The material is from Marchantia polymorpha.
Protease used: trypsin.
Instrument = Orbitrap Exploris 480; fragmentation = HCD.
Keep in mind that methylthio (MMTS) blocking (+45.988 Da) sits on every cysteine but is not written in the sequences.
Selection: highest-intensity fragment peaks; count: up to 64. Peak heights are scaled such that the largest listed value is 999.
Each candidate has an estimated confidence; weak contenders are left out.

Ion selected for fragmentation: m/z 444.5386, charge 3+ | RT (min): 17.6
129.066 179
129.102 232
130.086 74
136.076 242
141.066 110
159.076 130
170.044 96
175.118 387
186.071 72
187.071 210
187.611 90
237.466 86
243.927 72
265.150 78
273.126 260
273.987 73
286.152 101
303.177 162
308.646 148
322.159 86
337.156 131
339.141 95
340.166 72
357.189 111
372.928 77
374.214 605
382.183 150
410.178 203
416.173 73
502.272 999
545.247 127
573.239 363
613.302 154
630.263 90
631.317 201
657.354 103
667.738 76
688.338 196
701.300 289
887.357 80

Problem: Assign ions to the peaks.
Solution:
- GA internal, 129.066
- Y immonium, 136.076
- GE-CO internal, 159.076
- y1, 175.118
- GE internal, 187.071
- y3 2+, 187.611
- y2-NH3, 286.152
- y2, 303.177
- b4, 339.141
- y3-NH3, 357.189
- y3, 374.214
- a5, 382.183
- b5, 410.178
- y5, 502.272
- a6, 545.247
- b6, 573.239
- y6-H2O, 613.302
- y6, 631.317
- y7, 688.338
- b8, 701.300
- b10, 887.357

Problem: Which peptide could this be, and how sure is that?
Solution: SGHGAYAGEGAAQR 0.99

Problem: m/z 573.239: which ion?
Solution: Peak at m/z 573.239, assigned b6: the first 6 residues (SGHGAY), charge 1+.

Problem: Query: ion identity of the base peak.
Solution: m/z 502.272 represents y5, namely the last 5 residues (GAAQR), charge 1+.